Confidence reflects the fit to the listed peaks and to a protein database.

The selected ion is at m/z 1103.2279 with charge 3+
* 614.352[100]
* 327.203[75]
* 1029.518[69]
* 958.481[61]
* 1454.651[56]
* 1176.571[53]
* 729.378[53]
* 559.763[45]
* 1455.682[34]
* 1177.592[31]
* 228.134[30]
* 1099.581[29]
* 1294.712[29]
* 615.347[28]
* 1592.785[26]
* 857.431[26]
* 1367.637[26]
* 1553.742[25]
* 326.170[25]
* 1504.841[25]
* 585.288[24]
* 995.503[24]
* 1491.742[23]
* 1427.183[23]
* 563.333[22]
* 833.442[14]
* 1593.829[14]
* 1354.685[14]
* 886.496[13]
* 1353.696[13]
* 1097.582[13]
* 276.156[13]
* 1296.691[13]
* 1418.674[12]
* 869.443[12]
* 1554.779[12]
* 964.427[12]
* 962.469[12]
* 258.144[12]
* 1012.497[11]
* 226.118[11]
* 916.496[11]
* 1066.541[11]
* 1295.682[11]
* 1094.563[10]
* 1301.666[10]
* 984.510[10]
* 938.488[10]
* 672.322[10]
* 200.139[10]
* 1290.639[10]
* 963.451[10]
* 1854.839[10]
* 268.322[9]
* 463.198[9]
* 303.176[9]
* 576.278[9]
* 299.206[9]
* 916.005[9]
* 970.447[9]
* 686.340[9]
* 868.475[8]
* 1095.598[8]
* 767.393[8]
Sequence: AEIGDVSILVNNAGVVYTSDLFATQDPQIEK with an M+1 precursor 50%; alternatively AEIGDVSILVN(+0.98)NAGVVYTSDLFATQDPQIEK 20%; alternatively AEIGDVSILVNN(+0.98)AGVVYTSDLFATQDPQIEK 20%
Peak assignments (first sequence): 276.156 -> y2, 614.352 -> y5, 729.378 -> y6, 857.431 -> y7, 958.481 -> y8, 1029.518 -> y9, 1176.571 -> y10, 1491.742 -> y13, 1592.785 -> y14, 585.288 -> b6, 672.322 -> b7, 1296.691 -> b13, 1353.696 -> b14, 258.144 -> y2-H2O, 1012.497 -> y9-NH3, 767.393 -> b8-H2O, 1094.563 -> b11-NH3, 228.134 -> internal AGV, 327.203 -> internal LVN

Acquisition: This sample is of Homo sapiens origin. The sample: strain: NB4; material: cells; medium: RPMI-1640; method: label-free nanoLC-MS/MS, Q Exactive, Top10 HCD. The protein sample was treated with trypsin for digestion. Fragmentation type: HCD.